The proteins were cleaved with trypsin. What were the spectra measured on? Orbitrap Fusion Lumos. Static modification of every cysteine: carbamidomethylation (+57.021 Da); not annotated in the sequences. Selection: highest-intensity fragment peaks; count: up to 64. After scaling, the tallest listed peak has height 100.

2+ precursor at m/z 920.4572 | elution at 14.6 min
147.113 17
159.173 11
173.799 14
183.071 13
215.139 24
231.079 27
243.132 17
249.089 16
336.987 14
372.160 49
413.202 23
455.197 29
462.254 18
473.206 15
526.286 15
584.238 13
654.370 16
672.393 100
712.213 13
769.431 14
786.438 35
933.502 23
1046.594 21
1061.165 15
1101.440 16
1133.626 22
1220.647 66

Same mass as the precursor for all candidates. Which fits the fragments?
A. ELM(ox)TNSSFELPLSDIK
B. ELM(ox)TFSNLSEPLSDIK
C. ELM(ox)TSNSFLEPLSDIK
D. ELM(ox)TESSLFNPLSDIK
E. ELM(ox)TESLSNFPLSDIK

D = ELM(ox)TESSLFNPLSDIK. Totals of matched b and y ions: 4 for A, 4 for B, 4 for C, 9 for D and 7 for E.

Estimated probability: 99%
Ions assigned: 147.11: y1, 215.14: a2, 231.08: internal M(ox)T-H2O, 243.13: b2, 249.09: internal M(ox)T, 372.16: b3-H2O, 413.20: internal PLSD, 462.25: y4, 473.21: b4-H2O, 526.29: internal PLSDI, 654.37: y6-H2O, 672.39: y6, 786.44: y7, 933.50: y8, 1046.59: y9, 1133.63: y10, 1220.65: y11